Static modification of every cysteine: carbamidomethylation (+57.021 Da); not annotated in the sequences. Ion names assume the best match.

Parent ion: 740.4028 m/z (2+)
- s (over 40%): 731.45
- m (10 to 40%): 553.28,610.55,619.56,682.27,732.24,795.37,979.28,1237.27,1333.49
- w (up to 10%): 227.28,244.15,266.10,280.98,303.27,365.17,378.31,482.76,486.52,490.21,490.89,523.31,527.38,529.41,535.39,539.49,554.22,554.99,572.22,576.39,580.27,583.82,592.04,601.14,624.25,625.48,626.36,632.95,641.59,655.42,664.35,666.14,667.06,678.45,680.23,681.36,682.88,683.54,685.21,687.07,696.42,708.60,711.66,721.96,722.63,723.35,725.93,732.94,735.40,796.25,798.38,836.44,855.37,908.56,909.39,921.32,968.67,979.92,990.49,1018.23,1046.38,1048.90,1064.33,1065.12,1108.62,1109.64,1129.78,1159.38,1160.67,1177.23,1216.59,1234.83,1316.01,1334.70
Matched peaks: 731.45 is precursor-H2O^2 | 795.37 is y7 | 682.27 is y6 | 979.28 is y9 | 1237.27 is y11 | 1333.49 is b12 | 553.28 is y5 | 619.56 is y11^2 | 1177.23 is b10 | 1108.62 is y10 | 908.56 is y8 | 303.27 is y3 | 1064.33 is b9 | 796.25 is y7 isotope | 1159.38 is b10-H2O | 685.21 is b6 | 1109.64 is y10 isotope | 798.38 is b7 | 1216.59 is b11-H2O | 1046.38 is b9-H2O | 572.22 is b5
Putative peptide: EIEEALLEHLGVK 99%
Modified residues: none | Chemical formula: C66H110N16O22 | Precursor mass error: -4.7 ppm | Explained intensity: 54% | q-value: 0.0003 | Order taken from the database: E1-I2, G11-V12

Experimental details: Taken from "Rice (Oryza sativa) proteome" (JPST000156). The biological source of the sample is Oryza sativa. Sample details: material: undifferentiated cultured cells; extract: tryptic digest; fraction: IEF fraction 1. For digestion, trypsin was used. Spectra from LTQ Orbitrap. The fragment scans are low resolution (about ±0.5 m/z).